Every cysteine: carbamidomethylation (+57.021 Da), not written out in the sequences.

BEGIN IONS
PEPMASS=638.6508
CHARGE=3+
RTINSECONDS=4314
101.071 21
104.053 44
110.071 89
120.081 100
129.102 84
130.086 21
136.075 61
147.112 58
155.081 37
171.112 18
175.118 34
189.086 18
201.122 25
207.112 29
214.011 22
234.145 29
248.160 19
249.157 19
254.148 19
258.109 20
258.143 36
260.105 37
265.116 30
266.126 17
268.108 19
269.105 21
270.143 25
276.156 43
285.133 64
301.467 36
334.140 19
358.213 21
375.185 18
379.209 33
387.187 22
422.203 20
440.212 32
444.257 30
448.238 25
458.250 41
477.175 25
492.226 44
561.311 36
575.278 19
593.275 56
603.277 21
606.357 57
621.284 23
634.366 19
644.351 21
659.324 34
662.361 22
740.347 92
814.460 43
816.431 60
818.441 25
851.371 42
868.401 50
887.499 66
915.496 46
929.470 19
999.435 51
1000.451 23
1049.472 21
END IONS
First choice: RKFETPGVMQFTSEEK
Confidence in the match: 0.99
Chemical formula: C84H132N22O27S
Calculated monoisotopic mass: 1912.9353 Da
Precursor error: -2.5 ppm
Intensity explained: 45%
Bonds covered: 10 of 15
Residues whose order the peaks leave open: R1-E4, P6-G7, S13-E14
Matched peaks:
immonium F	120.081
y6	740.347
y1-H2O	129.102
b7	816.431
y1	147.112
y5	593.275
y8	999.435
y7	868.401
b8	915.496
immonium M	104.053
y4	492.226
y2	276.156
y7-NH3	851.371
b8++	458.250
b4	561.311
y2-H2O	258.143
b5	662.361
y3-H2O	387.187
immonium Q	101.071
y1-NH3	130.086
b5-H2O	644.351
int PGV	254.148
a5	634.366

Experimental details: Organism(s): Sus scrofa domesticus. The digesting enzyme was trypsin. Peptides were fragmented with HCD and the spectra were recorded on Q Exactive HF.